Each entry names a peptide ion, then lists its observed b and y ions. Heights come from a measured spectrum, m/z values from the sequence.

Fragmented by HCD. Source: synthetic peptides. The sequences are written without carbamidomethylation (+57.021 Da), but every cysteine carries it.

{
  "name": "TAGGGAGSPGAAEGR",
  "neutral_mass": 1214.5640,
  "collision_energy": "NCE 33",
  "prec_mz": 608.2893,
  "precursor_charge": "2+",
  "peak_list": [[1043.486, 40.6, "y13+"], [986.465, 12.3, "y12+"], [929.444, 15.8, "y11+"], [872.422, 15.1, "y10+"], [801.385, 64.1, "y9+"], [744.363, 16.5, "y8+"], [657.331, 100.0, "y7+"], [560.279, 6.6, "y6+"], [432.220, 4.8, "y4+"], [415.194, 4.3, "b6+"], [361.183, 4.8, "y3+"], [344.156, 4.0, "b5+"], [329.169, 11.2, "y7++"], [287.135, 3.6, "b4+"], [232.140, 9.5, "y2+"], [230.114, 6.0, "b3+"], [175.119, 4.2, "y1+"], [173.092, 20.6, "b2+"]]
}

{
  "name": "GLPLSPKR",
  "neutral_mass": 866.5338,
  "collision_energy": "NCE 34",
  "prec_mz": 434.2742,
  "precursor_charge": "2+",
  "peak_list": [[697.436, 52.5, "y6+"], [600.383, 33.3, "y5+"], [487.299, 66.5, "y4+"], [400.267, 18.5, "y3+"], [349.221, 100.0, "y6++"], [300.695, 2.9, "y5++"], [268.166, 4.4, "b3+"], [244.153, 4.9, "y4++"], [175.119, 26.3, "y1+"], [171.113, 10.1, "b2+"]]
}

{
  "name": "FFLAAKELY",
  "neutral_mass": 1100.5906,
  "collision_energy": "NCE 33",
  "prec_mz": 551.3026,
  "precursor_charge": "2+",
  "peak_list": [[954.529, 6.4, "y8+"], [920.524, 7.8, "b8+"], [807.461, 74.8, "y7+"], [694.377, 56.7, "y6+"], [678.397, 2.0, "b6+"], [623.340, 35.0, "y5+"], [552.303, 25.6, "y4+"], [550.302, 4.8, "b5+"], [479.265, 6.1, "b4+"], [424.208, 1.6, "y3+"], [408.228, 15.9, "b3+"], [404.234, 3.2, "y7++"], [295.144, 100.0, "b2+"], [182.081, 35.1, "y1+"]]
}

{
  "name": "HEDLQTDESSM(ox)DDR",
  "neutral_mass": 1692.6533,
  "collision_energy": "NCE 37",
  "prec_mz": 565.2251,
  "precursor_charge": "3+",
  "peak_list": [[1071.390, 5.5, "y9+"], [970.342, 10.3, "y8+"], [968.396, 4.4, "b8+"], [855.315, 18.0, "y7+"], [839.353, 23.5, "b7+"], [726.272, 43.5, "y6+"], [724.326, 7.4, "b6+"], [645.251, 3.4, "b11++"], [639.240, 39.0, "y5+"], [623.278, 59.6, "b5+"], [552.208, 19.8, "y4+"], [495.220, 100.0, "b4+"], [405.173, 29.6, "y3+"], [382.136, 79.5, "b3+"], [363.640, 4.4, "y6++"], [362.667, 5.1, "b6++"], [320.124, 7.5, "y5++"], [312.143, 5.3, "b5++"], [290.146, 77.9, "y2+"], [276.608, 2.6, "y4++"], [267.109, 49.9, "b2+"], [175.119, 48.4, "y1+"]]
}

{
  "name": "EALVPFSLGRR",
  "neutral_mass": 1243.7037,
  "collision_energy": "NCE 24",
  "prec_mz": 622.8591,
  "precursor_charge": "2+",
  "peak_list": [[1070.599, 17.0, "b10+"], [931.547, 5.6, "y8+"], [914.498, 3.7, "b9+"], [832.479, 96.7, "y7+"], [735.426, 3.2, "y6+"], [588.358, 5.3, "y5+"], [558.338, 87.2, "y10++"], [522.819, 13.7, "y9++"], [501.326, 3.3, "y4+"], [466.277, 22.3, "y8++"], [416.743, 100.0, "y7++"], [413.239, 32.6, "b4+"], [388.242, 2.3, "y3+"], [314.171, 84.1, "b3+"], [201.087, 20.8, "b2+"], [175.119, 21.5, "y1+"]]
}

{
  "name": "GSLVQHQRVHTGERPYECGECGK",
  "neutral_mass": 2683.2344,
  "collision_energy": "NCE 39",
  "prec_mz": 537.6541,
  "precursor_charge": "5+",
  "peak_list": [[1099.418, 15.0, "y9+"], [967.933, 8.2, "y16++"], [876.412, 7.8, "y22+++"], [840.349, 14.3, "y14++"], [839.302, 7.2, "y7+"], [809.706, 13.7, "y20+++"], [776.683, 39.8, "y19+++"], [771.819, 28.1, "y13++"], [733.997, 83.3, "y18+++"], [721.295, 27.7, "y12++"], [710.260, 25.3, "y6+"], [688.311, 54.2, "y17+++"], [659.001, 5.5, "b17+++"], [645.625, 22.4, "y16+++"], [628.263, 8.0, "y10++"], [550.229, 29.2, "y5+"], [550.213, 29.2, "y9++"], [493.208, 13.6, "y4+"], [364.165, 100.0, "y3+"], [258.145, 9.5, "b3+"], [204.134, 85.3, "y2+"], [147.113, 56.8, "y1+"], [145.061, 35.9, "b2+"]]
}

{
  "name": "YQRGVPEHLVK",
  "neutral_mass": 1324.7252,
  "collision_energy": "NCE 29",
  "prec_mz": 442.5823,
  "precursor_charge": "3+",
  "peak_list": [[967.474, 5.3, "b8+"], [830.416, 37.9, "b7+"], [722.420, 88.0, "y6+"], [625.367, 19.1, "y5+"], [604.320, 100.0, "b5+"], [581.838, 29.7, "y10++"], [540.783, 27.3, "b9++"], [517.809, 5.2, "y9++"], [505.252, 35.0, "b4+"], [496.324, 37.8, "y4+"], [484.241, 69.1, "b8++"], [448.230, 5.4, "b3+"], [361.713, 94.9, "y6++"], [359.265, 14.8, "y3+"], [351.190, 13.7, "b6++"], [302.664, 4.8, "b5++"], [253.130, 13.2, "b4++"], [248.666, 22.5, "y4++"], [246.181, 19.0, "y2+"], [147.113, 46.9, "y1+"]]
}

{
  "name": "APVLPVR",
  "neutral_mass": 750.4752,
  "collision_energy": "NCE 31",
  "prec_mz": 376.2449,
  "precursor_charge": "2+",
  "peak_list": [[680.445, 12.3, "y6+"], [583.393, 78.6, "y5+"], [484.324, 100.0, "y4+"], [381.250, 2.6, "b4+"], [371.240, 99.4, "y3+"], [340.726, 49.6, "y6++"], [292.200, 0.4, "y5++"], [274.187, 2.5, "y2+"], [268.166, 16.4, "b3+"], [242.666, 1.6, "y4++"], [175.119, 30.1, "y1+"], [169.097, 43.9, "b2+"]]
}

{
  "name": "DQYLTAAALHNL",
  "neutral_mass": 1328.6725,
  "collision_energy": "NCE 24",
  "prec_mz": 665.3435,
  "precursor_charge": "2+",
  "peak_list": [[1198.585, 1.2, "b11+"], [1086.594, 44.8, "y10+"], [1084.542, 4.5, "b10+"], [947.483, 2.5, "b9+"], [923.531, 44.2, "y9+"], [834.399, 4.7, "b8+"], [810.447, 94.1, "y8+"], [763.362, 6.4, "b7+"], [709.399, 39.2, "y7+"], [692.325, 5.8, "b6+"], [638.362, 35.8, "y6+"], [621.288, 11.5, "b5+"], [599.796, 4.0, "b11++"], [567.325, 27.7, "y5+"], [543.801, 5.1, "y10++"], [542.775, 2.2, "b10++"], [520.240, 24.9, "b4+"], [496.288, 14.3, "y4+"], [407.156, 81.8, "b3+"], [383.204, 23.0, "y3+"], [246.145, 5.3, "y2+"], [244.093, 100.0, "b2+"], [132.102, 3.7, "y1+"]]
}

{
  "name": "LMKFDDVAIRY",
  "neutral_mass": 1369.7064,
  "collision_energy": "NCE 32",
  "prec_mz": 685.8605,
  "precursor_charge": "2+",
  "peak_list": [[1257.630, 4.1, "y10+"], [1126.589, 36.9, "y9+"], [998.494, 100.0, "y8+"], [920.455, 1.3, "b8+"], [851.426, 48.0, "y7+"], [849.417, 0.8, "b7+"], [750.349, 1.9, "b6+"], [736.399, 27.4, "y6+"], [635.322, 1.7, "b5+"], [629.318, 9.8, "y10++"], [621.372, 27.7, "y5+"], [595.324, 1.7, "b10++"], [563.798, 46.6, "y9++"], [522.303, 11.6, "y4+"], [520.295, 8.8, "b4+"], [451.266, 3.1, "y3+"], [373.227, 2.1, "b3+"], [338.182, 6.7, "y2+"], [245.132, 5.0, "b2+"], [182.081, 2.2, "y1+"]]
}

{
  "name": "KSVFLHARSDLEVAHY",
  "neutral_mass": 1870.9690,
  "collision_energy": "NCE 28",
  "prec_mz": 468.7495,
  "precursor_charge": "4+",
  "peak_list": [[779.394, 17.5, "y13++"], [777.425, 9.3, "b14++"], [741.907, 13.4, "b13++"], [731.372, 4.8, "y6+"], [705.860, 6.9, "y12++"], [692.373, 16.9, "b12++"], [649.318, 25.3, "y11++"], [627.851, 5.1, "b11++"], [618.288, 4.5, "y5+"], [581.965, 40.1, "y15+++"], [580.788, 19.4, "y10++"], [575.355, 4.6, "b5+"], [571.309, 5.0, "b10++"], [564.306, 3.9, "b15+++"], [552.955, 4.5, "y14+++"], [519.932, 11.9, "y13+++"], [489.246, 12.6, "y4+"], [461.917, 7.6, "b12+++"], [433.214, 13.3, "y11+++"], [390.177, 7.1, "y3+"], [381.209, 13.3, "b10+++"], [319.140, 11.4, "y2+"], [182.081, 100.0, "y1+"]]
}

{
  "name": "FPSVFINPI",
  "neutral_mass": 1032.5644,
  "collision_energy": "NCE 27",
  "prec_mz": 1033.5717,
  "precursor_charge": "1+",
  "peak_list": [[902.477, 8.5, "b8+"], [886.503, 3.6, "y8+"], [805.424, 100.0, "b7+"], [702.419, 2.1, "y6+"], [691.381, 60.5, "b6+"], [603.350, 6.1, "y5+"], [578.297, 38.9, "b5+"], [456.282, 1.4, "y4+"], [431.229, 44.9, "b4+"], [343.198, 25.5, "y3+"], [332.160, 8.7, "b3+"], [245.128, 4.3, "b2+"], [229.155, 29.8, "y2+"]]
}

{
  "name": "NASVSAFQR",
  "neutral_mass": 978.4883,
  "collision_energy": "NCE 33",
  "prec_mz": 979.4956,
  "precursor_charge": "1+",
  "peak_list": [[707.383, 11.4, "y6+"], [608.315, 16.2, "y5+"], [530.257, 13.0, "b6+"], [521.283, 13.5, "y4+"], [459.220, 9.8, "b5+"], [450.246, 14.7, "y3+"], [372.188, 6.4, "b4+"], [303.178, 11.2, "y2+"], [273.119, 21.3, "b3+"], [186.087, 27.1, "b2+"], [175.119, 100.0, "y1+"]]
}

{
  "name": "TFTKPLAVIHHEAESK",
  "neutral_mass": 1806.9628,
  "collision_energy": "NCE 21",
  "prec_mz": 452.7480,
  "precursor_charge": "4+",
  "peak_list": [[971.592, 1.0, "b9+"], [950.469, 0.6, "y8+"], [858.508, 0.8, "b8+"], [837.385, 1.3, "y7+"], [787.920, 0.2, "b14++"], [759.440, 2.4, "b7+"], [729.907, 1.0, "y13++"], [723.399, 0.4, "b13++"], [700.326, 2.7, "y6+"], [688.403, 0.9, "b6+"], [687.880, 0.3, "b12++"], [665.859, 65.4, "y12++"], [623.359, 0.5, "b11++"], [617.333, 3.0, "y11++"], [575.319, 0.7, "b5+"], [569.646, 52.8, "y15+++"], [563.267, 2.5, "y5+"], [560.791, 15.3, "y10++"], [554.829, 2.0, "b10++"], [554.626, 1.0, "b15+++"], [525.616, 8.5, "b14+++"], [525.272, 12.7, "y9++"], [520.623, 100.0, "y14+++"], [486.940, 5.4, "y13+++"], [482.602, 0.8, "b13+++"], [478.266, 0.4, "b4+"], [475.738, 11.2, "y8++"], [458.922, 1.3, "b12+++"], [444.242, 12.5, "y12+++"], [434.225, 2.0, "y4+"], [429.758, 0.5, "b8++"], [419.196, 6.0, "y7++"], [415.908, 0.9, "b11+++"], [380.224, 2.0, "b7++"], [374.196, 1.9, "y10+++"], [370.222, 0.2, "b10+++"], [363.187, 0.3, "y3+"], [350.667, 8.2, "y6++"], [350.517, 3.4, "y9+++"], [350.171, 1.1, "b3+"], [344.705, 1.4, "b6++"], [317.495, 0.8, "y8+++"], [288.163, 0.4, "b5++"], [249.123, 18.2, "b2+"], [239.637, 0.3, "b4++"], [234.145, 11.4, "y2+"], [147.113, 1.7, "y1+"]]
}